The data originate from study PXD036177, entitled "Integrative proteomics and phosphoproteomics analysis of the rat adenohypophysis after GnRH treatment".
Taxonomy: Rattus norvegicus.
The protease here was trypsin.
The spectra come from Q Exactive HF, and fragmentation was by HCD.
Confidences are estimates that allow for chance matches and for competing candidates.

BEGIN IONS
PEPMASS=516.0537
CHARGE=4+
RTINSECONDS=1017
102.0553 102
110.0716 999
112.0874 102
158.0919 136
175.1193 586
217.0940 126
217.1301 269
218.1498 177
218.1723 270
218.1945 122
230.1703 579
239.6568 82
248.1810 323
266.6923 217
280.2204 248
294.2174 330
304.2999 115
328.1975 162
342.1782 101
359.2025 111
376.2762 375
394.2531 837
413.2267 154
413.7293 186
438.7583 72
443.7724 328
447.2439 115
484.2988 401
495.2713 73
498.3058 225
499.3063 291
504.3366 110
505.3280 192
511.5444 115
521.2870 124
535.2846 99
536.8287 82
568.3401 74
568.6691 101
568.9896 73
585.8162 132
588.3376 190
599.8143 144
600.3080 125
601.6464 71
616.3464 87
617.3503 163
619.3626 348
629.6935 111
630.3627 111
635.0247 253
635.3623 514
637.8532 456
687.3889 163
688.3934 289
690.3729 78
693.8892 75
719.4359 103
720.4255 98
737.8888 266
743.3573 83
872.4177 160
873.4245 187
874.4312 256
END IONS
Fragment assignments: y1 +R (175.1193) | y3 +PS (359.2025) | y5^2 +AK(+229.16) (394.2531) | y9^2 (588.3376) | y12^2 +PSD (737.8888) | b1^2 +(+229.16)-K(+229.16) (294.2174) | b4^2 +PSD (443.7724) | b6^2 +VS (536.8287) | b8^2 +SD (637.8532) | b10^3 +AK(+229.16) (568.3401) | b12^3 +PS (629.6935) | y1-NH3 (158.0919) | y3-NH3 (342.1782) | b5-H2O^2 (484.2988) | precursor-H2O^4 (511.5444) | R-NH3 immonium (112.0874) | cleaved tag (230.1703) | b10^3+i (568.6691)
Top candidate: (+229.16)-K(+229.16)PSDVSSDAK(+229.16)PSR [95%]
Molecular formula: C80[13C]12H156N21[15N]3O28
Calculated mass: 2060.1835 Da
Precursor error: +1.1 ppm
Intensity explained: 36%
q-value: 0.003
Protein: Papillary renal cell carcinoma (Translocation-associated) (Predicted) (Prcc, A0A9K3Y8G4)
Protein's organism: Rattus norvegicus